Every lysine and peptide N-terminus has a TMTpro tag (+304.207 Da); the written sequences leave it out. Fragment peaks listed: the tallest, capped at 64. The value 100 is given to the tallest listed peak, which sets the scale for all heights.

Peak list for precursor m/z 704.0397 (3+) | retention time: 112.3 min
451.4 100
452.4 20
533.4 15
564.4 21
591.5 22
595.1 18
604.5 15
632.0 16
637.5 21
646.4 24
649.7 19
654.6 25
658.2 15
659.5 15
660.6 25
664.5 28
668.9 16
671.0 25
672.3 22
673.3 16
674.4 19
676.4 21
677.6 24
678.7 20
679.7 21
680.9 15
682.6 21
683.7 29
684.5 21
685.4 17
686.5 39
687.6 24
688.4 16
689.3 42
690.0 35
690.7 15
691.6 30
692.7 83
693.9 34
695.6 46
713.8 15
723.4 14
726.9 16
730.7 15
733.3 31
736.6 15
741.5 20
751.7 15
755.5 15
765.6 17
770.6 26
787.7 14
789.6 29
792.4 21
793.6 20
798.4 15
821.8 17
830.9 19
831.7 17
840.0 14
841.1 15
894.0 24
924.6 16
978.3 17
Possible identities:
1. LDLFQEHMFEVLER (confidence 40%)
Fragment assignments:
533.4 b2
646.4 b3
659.5 y10++
733.3 b9++ or y11++
792.4 y6

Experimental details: Organism of origin: Homo sapiens. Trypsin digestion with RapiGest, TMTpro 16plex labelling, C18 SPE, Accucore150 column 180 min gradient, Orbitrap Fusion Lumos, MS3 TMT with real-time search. Sample details: strain: HEK293T; material: cultured cells; extract: AHA-labelled newly synthesized proteins, streptavidin enrichment. Proteins were cut into peptides with trypsin. Acquisition: CID on Orbitrap Fusion Lumos. Low-resolution MS/MS; allow 0.5 m/z on fragment masses.